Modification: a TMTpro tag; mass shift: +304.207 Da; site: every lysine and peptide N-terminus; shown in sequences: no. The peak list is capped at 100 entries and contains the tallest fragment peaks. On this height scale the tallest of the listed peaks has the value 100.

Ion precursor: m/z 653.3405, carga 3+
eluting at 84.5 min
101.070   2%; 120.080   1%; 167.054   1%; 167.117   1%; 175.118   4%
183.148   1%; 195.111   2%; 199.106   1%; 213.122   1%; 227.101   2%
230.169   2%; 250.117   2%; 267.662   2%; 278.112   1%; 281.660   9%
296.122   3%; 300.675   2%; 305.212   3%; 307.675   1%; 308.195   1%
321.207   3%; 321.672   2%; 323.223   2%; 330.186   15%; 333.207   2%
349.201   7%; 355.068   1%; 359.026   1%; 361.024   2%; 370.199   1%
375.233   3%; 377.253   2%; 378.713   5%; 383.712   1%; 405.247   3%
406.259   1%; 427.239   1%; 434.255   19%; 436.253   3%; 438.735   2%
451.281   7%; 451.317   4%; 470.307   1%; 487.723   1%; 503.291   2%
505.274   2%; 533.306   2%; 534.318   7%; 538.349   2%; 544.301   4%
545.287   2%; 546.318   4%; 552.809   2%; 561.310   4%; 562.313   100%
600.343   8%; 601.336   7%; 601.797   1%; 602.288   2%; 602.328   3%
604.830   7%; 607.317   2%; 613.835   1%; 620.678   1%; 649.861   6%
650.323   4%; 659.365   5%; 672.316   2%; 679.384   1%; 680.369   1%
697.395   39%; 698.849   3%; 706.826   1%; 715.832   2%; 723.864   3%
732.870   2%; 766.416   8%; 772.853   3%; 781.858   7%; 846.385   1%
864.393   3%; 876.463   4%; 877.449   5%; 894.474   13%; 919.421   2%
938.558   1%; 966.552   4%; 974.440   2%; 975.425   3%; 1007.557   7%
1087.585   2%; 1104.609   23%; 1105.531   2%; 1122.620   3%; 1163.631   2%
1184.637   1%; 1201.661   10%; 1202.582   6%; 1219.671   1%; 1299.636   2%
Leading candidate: EQPPPLQS[Phospho]PPQSLR - very strong, 99%
Modifications: phosphorylation on S8
Molecular formula: C77[13C]7H138N21[15N]2O28P
Precursor error: +0.1 ppm
Matched intensity: 70%
Backbone bonds with an ion: 12 of 13
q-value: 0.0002
Precursor neutral mass: 1957.000 Da
Stretches of unproven order: S12-L13
Ions assigned:
175.118 → y1 +R
375.233 → y3 +SL
503.291 → y4 +Q
600.343 → y5 +P
300.675 → y5^2
697.395 → y6 +P
349.201 → y6^2
864.393 → y7 +S[Phospho]
1105.531 → y9 +LQ
1202.582 → y10 +P
601.797 → y10^2
1299.636 → y11 +P
650.323 → y11^2
698.849 → y12^2 +P
434.255 → b1 +E
562.313 → b2 +Q
659.365 → b3 +P
966.552 → b6 +PPL
679.384 → y6-18
680.369 → y6-17
766.416 → y7-98
846.385 → y7-18
383.712 → y7-98^2
894.474 → y8-98
974.440 → y8-18
975.425 → y8-17
487.723 → y8-18^2
1007.557 → y9-98
1104.609 → y10-98
552.809 → y10-98^2
1201.661 → y11-98
601.336 → y11-98^2
649.861 → y12-98^2
544.301 → b2-18
545.287 → b2-17
1163.631 → b8-98
406.259 → a1
534.318 → a2
938.558 → a6
620.678 → precursor-98^3
167.117 → int. PP-28
195.111 → int. PP
308.195 → int. PPL
405.247 → int. PPPL
436.253 → int. PPLQ
533.306 → int. PPPLQ
101.070 → imm. Q
305.212 → cleaved tag

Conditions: Experimental condition: fraction: 5. Digestion was done with trypsin. For these spectra the fragmentation method was HCD.